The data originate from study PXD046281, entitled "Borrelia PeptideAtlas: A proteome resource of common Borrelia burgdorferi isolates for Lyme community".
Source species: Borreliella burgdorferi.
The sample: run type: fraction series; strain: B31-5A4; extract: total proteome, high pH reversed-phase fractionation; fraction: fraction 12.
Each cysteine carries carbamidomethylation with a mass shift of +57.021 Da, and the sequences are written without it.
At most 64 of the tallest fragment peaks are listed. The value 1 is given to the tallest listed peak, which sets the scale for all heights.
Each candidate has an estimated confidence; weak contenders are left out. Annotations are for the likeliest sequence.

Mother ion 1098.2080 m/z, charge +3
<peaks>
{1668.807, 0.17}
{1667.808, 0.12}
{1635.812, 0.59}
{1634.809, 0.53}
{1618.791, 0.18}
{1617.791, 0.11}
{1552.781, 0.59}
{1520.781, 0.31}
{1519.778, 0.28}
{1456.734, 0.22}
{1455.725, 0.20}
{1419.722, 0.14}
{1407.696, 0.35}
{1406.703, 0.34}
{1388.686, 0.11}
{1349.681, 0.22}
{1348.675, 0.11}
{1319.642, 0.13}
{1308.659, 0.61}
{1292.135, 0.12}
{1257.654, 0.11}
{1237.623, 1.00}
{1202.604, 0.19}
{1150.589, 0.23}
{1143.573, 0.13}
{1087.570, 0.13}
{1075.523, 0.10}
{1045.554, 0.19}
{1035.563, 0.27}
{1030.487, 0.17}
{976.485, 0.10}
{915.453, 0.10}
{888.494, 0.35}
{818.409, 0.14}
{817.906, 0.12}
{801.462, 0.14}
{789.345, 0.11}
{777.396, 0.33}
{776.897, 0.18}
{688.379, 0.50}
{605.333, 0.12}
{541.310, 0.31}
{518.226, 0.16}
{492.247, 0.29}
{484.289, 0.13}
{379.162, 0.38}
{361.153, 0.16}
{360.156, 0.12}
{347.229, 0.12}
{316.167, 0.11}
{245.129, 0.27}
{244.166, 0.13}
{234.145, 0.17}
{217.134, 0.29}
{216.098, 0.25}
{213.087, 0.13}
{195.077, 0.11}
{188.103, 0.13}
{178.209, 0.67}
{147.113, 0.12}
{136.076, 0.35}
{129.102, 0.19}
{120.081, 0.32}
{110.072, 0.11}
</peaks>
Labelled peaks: immonium H (110.072); immonium F (120.081); y1-H2O (129.102); immonium Y (136.076); y1 (147.113); y2 (234.145); int. PFA (316.167); y3 (347.229); int. DPF (360.156); y4 (484.289); int. PFASD (518.226); y5 (541.310); y6 (688.379); y14²⁺ (776.897); y14²⁺ isotope (777.396); y7 (801.462); y9 (1035.563); b9-NH3 (1075.523); y10 (1150.589); y11 (1237.623); y14 (1552.781); y15 (1667.808); y15 isotope (1668.807)
Leading candidate: (+42.01)-NTYLILQM(+15.99)GTDFGIDPFASDFSIFGHISK (very likely)
Modifications: acetylation on the N-terminus and oxidation on M8 | Elemental formula: C152H222N34O46S | Monoisotopic mass: 3291.5798 Da | Explained intensity: 39% | Observed mass: 3291.602 Da